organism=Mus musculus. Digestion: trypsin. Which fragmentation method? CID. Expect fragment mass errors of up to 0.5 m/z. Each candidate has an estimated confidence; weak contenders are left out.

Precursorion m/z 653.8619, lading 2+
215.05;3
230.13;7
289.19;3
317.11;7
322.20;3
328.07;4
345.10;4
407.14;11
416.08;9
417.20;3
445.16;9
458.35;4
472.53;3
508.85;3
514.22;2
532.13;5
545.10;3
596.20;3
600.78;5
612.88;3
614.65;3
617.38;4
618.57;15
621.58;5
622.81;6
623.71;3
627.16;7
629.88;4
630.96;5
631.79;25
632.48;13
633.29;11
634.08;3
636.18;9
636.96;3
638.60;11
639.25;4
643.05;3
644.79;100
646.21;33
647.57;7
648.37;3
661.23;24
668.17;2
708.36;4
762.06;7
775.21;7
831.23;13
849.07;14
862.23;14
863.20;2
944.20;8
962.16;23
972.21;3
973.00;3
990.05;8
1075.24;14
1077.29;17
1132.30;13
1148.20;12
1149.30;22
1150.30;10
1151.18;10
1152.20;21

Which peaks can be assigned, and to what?
345.10 is y3; 545.10 is y5; 646.21 is y6; 775.21 is y7; 862.23 is y8; 317.11 is b1; 445.16 is b2; 532.13 is b3; 661.23 is b4; 762.06 is b5; 849.07 is b6; 962.16 is b7; 1075.24 is b8; 1132.30 is b9; 328.07 is y3-17; 972.21 is y9-18; 514.22 is b3-18; 643.05 is b4-18; 831.23 is b6-18; 944.20 is b7-18; 644.79 is precursor-18(2+); 863.20 is y8 iso1

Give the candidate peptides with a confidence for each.
[+229.1629]-SQSETSLLGR
Confidence in the match: very strong, 99%

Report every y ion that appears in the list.
y3, y5, y6, y7 and y8.

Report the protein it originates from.
Dapper homolog 3 (Dact3, Q0PHV7), residues 407 to 416.

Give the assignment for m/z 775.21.
Identity of m/z 775.21: y7 - the last 7 residues (ETSLLGR), charge 1+.